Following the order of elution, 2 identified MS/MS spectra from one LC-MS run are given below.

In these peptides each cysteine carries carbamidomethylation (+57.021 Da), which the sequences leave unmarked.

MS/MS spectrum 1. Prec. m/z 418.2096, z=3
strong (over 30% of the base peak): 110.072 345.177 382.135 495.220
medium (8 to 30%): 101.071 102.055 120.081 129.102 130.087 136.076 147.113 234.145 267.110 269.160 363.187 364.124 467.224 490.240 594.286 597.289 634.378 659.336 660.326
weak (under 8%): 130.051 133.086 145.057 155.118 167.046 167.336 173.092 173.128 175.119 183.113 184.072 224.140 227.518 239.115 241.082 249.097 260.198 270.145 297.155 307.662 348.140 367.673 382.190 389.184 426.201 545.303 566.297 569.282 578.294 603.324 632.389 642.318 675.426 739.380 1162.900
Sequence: HEDLVNS[Dehydrated]IESK - 0.85; or another sequence or form - 0.15
Precursor error: -2.0 ppm; Protein: Cytochrome b-c1 complex subunit 1, mitochondrial (COR1, P07256)
Annotated peaks: 102.055 (imm(E)), 110.072 (imm(H)), 129.102 (y1-H2O+), 130.087 (y1-NH3+), 147.113 (y1+), 155.118 (int(S[Dehydrated]I-CO)), 173.092 (y3-H2O++), 183.113 (int(S[Dehydrated]I)), 184.072 (int(NS[Dehydrated])), 234.145 (y2+), 239.115 (a2+), 249.097 (b2-H2O+), 267.110 (b2+), 297.155 (int(NS[Dehydrated]I)), 345.177 (y3-H2O+), 363.187 (y3+), 364.124 (b3-H2O+), 382.135 (b3+), 389.184 (b7++), 426.201 (int(NS[Dehydrated]IE)), 467.224 (a4+), 495.220 (b4+), 566.297 (a5+), 594.286 (b5+), 642.318 (y6-NH3+), 659.336 (y6+)

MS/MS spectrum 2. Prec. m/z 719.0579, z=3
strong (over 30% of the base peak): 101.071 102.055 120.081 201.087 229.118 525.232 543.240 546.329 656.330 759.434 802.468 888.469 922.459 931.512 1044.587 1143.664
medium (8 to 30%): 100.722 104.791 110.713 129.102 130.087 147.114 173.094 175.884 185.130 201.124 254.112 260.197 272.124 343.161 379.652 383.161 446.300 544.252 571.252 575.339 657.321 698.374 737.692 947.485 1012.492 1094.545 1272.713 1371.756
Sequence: EAAEAAIQVEVLENLQ[Deamidated]SVLK - 0.95
Precursor error: +4.6 ppm; Protein: ATP synthase subunit delta, mitochondrial (ATP16, Q12165)
Annotated peaks: 101.071 (imm(Q)), 102.055 (a1+), 129.102 (y1-H2O+), 130.087 (y1-NH3+), 147.114 (y1+), 173.094 (a2+), 185.130 (int(AI)), 201.087 (b2+), 201.124 (int(VE-CO)), 229.118 (int(VE)), 254.112 (b3-H2O+), 260.197 (y2+), 272.124 (b3+), 343.161 (int(AAEA)), 383.161 (b4-H2O+), 446.300 (y4+), 525.232 (b6-H2O+), 543.240 (b6+), 575.339 (y5+), 656.330 (b7+), 802.468 (y7+), 931.512 (y8+), 1012.492 (b10+), 1044.587 (y9+), 1094.545 (b11-NH3+), 1143.664 (y10+), 1272.713 (y11+), 1371.756 (y12+)

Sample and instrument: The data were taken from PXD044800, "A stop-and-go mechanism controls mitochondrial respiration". The sample material stems from Saccharomyces cerevisiae. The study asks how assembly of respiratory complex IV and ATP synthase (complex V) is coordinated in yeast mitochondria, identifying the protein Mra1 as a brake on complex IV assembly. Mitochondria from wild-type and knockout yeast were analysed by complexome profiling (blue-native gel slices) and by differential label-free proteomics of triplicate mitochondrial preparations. The sample: material: mitochondria. Enzymatic digestion was performed using trypsin. The peptides were measured on Orbitrap Exploris 480.